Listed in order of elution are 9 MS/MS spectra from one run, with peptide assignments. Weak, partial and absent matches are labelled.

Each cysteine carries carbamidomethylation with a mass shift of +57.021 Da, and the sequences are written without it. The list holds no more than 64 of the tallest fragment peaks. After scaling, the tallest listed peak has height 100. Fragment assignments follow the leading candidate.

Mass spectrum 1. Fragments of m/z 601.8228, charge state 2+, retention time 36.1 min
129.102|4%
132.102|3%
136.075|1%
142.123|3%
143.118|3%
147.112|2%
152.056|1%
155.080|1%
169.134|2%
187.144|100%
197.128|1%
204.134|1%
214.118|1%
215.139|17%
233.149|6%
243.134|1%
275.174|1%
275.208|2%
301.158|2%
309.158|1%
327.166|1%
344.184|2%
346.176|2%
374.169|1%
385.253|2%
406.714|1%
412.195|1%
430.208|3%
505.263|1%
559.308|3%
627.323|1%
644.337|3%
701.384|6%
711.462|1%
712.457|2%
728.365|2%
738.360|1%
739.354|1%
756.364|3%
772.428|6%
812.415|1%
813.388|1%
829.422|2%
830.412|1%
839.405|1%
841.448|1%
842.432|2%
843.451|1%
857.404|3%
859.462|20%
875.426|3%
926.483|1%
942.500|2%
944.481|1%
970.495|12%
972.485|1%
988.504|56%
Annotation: 187.144 a2; 988.504 y9; 859.462 y8; 215.139 b2; 970.495 b9; 233.149 y2; 772.428 y7; 644.337 b6; 559.308 y5; 132.102 y1; 942.500 a9; 842.432 b8; 344.184 b3; 309.158 PTQ-18 internal; 327.166 PTQ internal; 841.448 y8-18; 197.128 b2-18; 243.134 IE internal
Best hit: TIESGRPTQTL - 0.99
Modified residues: none
Calculated mass: 1201.6303 Da

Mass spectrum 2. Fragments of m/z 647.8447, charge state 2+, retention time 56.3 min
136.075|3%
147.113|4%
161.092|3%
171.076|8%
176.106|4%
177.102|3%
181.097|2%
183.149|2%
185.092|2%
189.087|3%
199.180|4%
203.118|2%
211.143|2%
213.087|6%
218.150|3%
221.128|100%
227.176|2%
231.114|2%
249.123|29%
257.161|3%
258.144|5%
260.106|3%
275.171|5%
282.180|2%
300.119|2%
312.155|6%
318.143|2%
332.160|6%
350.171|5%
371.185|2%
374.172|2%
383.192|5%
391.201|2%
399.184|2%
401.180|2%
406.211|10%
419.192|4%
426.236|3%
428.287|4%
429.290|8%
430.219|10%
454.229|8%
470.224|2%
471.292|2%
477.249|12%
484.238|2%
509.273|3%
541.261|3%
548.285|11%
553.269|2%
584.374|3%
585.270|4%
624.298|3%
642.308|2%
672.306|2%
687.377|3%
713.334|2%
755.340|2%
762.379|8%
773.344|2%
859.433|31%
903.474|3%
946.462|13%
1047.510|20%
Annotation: 199.180 a2; 903.474 y8-64; 136.075 imm Y; 227.176 b2; 484.238 y8^2
Best hit: LITPGQTYVM[+15.9949]R - 0.60
Another precursor seems to contribute: TFTSPDVAAMQK (2+, m/z 648.32): 147.113 y1; 249.123 b2; 275.171 y2; 350.171 b3; 406.211 y3; 477.249 y4; 548.285 y5; 762.379 y7; 859.433 y8; 946.462 y9; 1047.510 y10

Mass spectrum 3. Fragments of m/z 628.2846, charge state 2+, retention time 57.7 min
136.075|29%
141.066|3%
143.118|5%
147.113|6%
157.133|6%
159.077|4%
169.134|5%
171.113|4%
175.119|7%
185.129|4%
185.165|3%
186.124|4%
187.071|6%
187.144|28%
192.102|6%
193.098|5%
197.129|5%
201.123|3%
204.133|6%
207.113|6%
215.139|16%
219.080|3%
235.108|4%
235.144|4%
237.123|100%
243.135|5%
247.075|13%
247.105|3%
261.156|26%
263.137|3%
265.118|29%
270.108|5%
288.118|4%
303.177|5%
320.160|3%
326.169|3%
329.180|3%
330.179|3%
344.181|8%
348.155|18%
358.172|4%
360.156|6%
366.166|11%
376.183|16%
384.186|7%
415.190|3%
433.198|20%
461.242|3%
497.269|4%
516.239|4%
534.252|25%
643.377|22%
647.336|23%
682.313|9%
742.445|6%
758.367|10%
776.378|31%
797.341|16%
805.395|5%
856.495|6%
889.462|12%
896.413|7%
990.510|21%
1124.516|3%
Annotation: 136.075 imm Y; 797.341 y6; 247.075 b2; 682.313 y5; 896.413 y7; 175.119 y1; 360.156 b3; 303.177 y2; 219.080 a2; 415.190 y3-17; 1124.516 y9
Best hit: MDLVDYSEQR - 0.90
Modified residues: none
Calculated mass: 1254.5551 Da

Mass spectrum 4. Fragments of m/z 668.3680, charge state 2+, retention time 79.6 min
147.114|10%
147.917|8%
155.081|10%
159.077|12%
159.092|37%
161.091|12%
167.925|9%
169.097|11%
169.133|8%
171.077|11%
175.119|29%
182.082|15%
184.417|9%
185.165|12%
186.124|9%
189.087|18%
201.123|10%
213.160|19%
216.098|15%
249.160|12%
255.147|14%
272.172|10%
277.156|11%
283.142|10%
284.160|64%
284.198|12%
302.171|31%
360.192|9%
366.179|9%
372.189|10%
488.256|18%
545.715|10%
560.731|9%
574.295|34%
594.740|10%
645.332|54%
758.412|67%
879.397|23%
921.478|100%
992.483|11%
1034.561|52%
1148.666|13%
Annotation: 921.478 y8; 758.412 y7; 284.160 b3-18; 645.332 y6; 1034.561 y9; 574.295 y5; 302.171 b3; 175.119 y1; 189.087 b2; 216.098 SQ internal; 255.147 y2-17; 249.160 LY-28 internal; 159.077 AS internal; 161.091 a2; 171.077 b2-18; 277.156 LY internal; 272.172 y2; 201.123 SI internal
Best hit: TSILYLASQSPR - 0.99
Modified residues: none
Calculated mass: 1334.7194 Da

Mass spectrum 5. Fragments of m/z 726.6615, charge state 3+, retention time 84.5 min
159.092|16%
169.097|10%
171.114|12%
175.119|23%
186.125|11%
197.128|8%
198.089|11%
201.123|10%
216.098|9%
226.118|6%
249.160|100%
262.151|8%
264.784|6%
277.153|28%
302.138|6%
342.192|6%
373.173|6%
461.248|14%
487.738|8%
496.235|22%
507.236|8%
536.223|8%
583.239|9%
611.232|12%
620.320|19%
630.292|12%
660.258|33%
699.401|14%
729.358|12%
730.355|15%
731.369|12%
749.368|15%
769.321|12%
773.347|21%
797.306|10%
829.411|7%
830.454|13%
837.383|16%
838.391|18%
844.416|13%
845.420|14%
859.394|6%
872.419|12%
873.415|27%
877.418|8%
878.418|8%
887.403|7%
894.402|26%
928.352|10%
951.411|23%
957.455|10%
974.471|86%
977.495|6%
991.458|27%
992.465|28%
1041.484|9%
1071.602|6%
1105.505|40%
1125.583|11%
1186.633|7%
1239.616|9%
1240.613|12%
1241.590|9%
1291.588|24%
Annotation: 249.160 a2; 974.471 y8; 1105.505 y9; 277.153 b2; 1291.588 y10; 175.119 y1; 951.411 y16^2; 620.320 y5; 159.092 imm W; 749.368 y6; 957.455 y8-17; 262.151 y2; 878.418 y7 13C; 507.236 y4; 877.418 y7; 487.738 y8^2; 226.118 PQ internal
Best hit: YLAGCANHWMPQEINMSR - 0.99
Modified residues: only the fixed ones
Calculated mass: 2176.9605 Da

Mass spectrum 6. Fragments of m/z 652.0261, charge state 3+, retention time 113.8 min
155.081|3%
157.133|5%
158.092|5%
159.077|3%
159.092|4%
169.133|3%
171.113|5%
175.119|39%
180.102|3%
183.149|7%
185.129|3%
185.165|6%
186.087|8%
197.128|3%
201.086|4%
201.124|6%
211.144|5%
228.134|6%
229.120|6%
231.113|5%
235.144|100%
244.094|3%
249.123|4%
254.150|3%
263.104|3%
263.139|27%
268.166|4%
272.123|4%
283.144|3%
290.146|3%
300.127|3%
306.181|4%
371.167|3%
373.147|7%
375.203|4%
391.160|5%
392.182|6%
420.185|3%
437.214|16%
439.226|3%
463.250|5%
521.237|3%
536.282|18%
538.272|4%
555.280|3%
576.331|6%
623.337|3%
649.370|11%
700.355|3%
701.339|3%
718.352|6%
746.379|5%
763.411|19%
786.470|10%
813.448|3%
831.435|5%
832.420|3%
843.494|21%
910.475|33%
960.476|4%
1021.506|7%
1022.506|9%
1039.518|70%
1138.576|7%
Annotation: 843.494 y9; 786.470 y8; 186.087 b2; 576.331 y6; 463.250 y5; 158.092 a2; 300.127 b3; 371.167 b4; 555.280 b6
Best hit: ANNALALSDQIGPILASGTK - 0.90
Modified residues: none
Calculated mass: 1953.0531 Da
Another precursor seems to contribute: YVEFNLVFDR (2+, m/z 651.33): 175.119 y1; 263.139 b2; 290.146 y2; 392.182 b3; 437.214 y3; 536.282 y4; 649.370 y5; 763.411 y6; 910.475 y7; 1039.518 y8

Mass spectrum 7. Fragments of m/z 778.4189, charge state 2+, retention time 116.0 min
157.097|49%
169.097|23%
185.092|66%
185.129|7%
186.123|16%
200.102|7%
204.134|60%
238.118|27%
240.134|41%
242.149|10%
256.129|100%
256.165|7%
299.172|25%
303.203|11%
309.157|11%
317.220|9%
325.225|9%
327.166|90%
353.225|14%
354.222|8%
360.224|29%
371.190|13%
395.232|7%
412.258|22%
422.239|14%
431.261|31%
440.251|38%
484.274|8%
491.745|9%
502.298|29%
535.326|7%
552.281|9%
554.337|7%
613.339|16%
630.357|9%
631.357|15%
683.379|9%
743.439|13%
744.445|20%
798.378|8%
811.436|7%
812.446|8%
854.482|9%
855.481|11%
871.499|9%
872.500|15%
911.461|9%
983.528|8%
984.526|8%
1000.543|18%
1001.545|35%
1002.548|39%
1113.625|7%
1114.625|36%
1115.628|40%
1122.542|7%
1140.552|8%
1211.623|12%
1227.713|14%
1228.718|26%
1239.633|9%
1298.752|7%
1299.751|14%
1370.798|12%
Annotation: 204.134 y2; 186.123 y2-18; 1211.623 a11; 911.461 b7; 1239.633 b11; 317.220 y3; 491.745 b8^2; 1140.552 b10; 1122.542 b10-18
Best hit: RFEMYALAASVIGK - 0.90
Modified residues: none
Calculated mass: 1554.8228 Da

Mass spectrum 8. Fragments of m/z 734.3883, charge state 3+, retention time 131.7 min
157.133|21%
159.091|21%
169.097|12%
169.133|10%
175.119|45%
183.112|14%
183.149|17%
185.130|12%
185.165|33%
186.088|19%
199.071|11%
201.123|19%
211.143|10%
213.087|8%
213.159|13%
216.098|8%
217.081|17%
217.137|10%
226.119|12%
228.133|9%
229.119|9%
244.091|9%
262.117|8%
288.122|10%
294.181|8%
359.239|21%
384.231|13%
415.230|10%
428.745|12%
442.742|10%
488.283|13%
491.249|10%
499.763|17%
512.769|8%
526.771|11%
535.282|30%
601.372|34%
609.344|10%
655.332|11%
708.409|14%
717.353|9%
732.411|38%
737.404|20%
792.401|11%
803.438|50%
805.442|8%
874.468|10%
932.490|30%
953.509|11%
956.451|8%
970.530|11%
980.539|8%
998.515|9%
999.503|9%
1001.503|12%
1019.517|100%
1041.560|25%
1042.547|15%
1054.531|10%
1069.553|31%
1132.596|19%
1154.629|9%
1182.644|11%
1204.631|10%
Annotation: 1019.517 y9; 803.438 y7; 175.119 y1; 732.411 y6; 601.372 y5; 1069.553 b9; 535.282 b9^2; 932.490 y8; 1041.560 a9; 359.239 y3; 157.133 AL-28 internal; 737.404 b6; 186.088 NA internal; 201.123 LS internal; 1132.596 y10; 217.081 SE internal; 499.763 b8^2; 183.112 LS-18 internal; 488.283 y4; 384.231 b3; 1001.503 y9-18; 185.130 AL internal; 226.119 PQ internal; 199.071 SE-18 internal; 526.771 b9-17^2; 1182.644 b10; 792.401 b14-17^2; 491.249 b8-17^2; 609.344 b5; 442.742 b7^2; 998.515 b8; 228.133 b2; 262.117 FN internal
Best hit: LNRPQQFNALSEAMLEALR - 0.99
Modified residues: none
Calculated mass: 2200.1423 Da

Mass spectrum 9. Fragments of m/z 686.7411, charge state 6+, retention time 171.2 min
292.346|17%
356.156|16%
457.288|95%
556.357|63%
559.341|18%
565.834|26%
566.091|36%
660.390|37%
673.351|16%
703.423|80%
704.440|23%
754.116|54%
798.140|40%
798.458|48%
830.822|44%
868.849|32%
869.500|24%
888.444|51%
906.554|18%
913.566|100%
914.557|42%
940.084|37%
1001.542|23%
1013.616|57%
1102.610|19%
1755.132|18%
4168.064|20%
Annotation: 913.566 y8; 457.288 y4; 703.423 y6; 556.357 y5; 356.156 b4-18
Best hit: SGTQLLPAEPIRLPLLPLRDVVVFPHMVIPLFVGRPK - 0.60

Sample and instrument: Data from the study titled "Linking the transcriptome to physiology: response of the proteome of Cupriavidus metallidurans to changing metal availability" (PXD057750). Source organism: Cupriavidus metallidurans CH34. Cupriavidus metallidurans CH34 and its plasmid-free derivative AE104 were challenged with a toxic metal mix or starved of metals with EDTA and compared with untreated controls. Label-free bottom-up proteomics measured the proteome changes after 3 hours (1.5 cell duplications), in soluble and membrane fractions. Recorded for this sample: medium: Tris-buffered mineral salt medium with sodium gluconate. Digestion of the proteins employed trypsin. These are HCD spectra acquired on Orbitrap Exploris 480.